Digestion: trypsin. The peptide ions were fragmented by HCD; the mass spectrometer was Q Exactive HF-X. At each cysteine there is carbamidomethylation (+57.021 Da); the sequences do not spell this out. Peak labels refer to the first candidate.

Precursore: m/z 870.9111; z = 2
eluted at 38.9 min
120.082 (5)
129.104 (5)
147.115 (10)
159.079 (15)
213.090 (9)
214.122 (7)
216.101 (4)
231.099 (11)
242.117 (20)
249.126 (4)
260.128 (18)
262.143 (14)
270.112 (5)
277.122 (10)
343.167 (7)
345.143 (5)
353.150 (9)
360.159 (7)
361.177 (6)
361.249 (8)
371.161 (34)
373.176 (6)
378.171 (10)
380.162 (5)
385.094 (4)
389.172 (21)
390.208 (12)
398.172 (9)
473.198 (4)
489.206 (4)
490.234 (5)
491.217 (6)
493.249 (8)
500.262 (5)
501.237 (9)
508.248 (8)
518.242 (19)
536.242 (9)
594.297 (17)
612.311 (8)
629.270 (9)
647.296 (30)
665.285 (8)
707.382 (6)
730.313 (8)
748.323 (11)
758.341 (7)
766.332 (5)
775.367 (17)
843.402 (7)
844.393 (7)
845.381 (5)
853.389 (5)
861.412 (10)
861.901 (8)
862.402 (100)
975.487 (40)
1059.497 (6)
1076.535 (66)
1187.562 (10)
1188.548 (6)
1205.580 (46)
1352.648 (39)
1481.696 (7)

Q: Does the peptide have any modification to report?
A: No, none.

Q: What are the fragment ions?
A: [(147.115, "y1"), (262.143, "y2"), (775.367, "y6"), (862.402, "y7"), (975.487, "y8"), (1076.535, "y9"), (1205.580, "y10"), (1352.648, "y11"), (1481.696, "y12"), (159.079, "b2"), (260.128, "b3"), (389.172, "b4"), (536.242, "b5"), (665.285, "b6"), (766.332, "b7"), (129.104, "y1-H2O"), (373.176, "y3-NH3"), (501.237, "y4-NH3"), (758.341, "y6-NH3"), (844.393, "y7-H2O"), (845.381, "y7-NH3"), (1187.562, "y10-H2O"), (1188.548, "y10-NH3"), (242.117, "b3-H2O"), (371.161, "b4-H2O"), (748.323, "b7-H2O"), (861.412, "b8-H2O"), (361.177, "a4"), (508.248, "a5"), (861.901, "parent-H2O^2"), (213.090, "int. TE-H2O"), (216.101, "int. SQ"), (231.099, "int. TE"), (249.126, "int. EF-CO"), (277.122, "int. EF"), (345.143, "int. SQE"), (360.159, "int. TEF-H2O"), (378.171, "int. TEF"), (120.082, "immonium F")]

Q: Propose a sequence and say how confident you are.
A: TGTEFETLSQEQQDK (99%)

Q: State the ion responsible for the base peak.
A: m/z 862.402 corresponds to y7, i.e. the last 7 residues (SQEQQDK), charge 1+.

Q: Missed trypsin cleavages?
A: Missed sites: 0.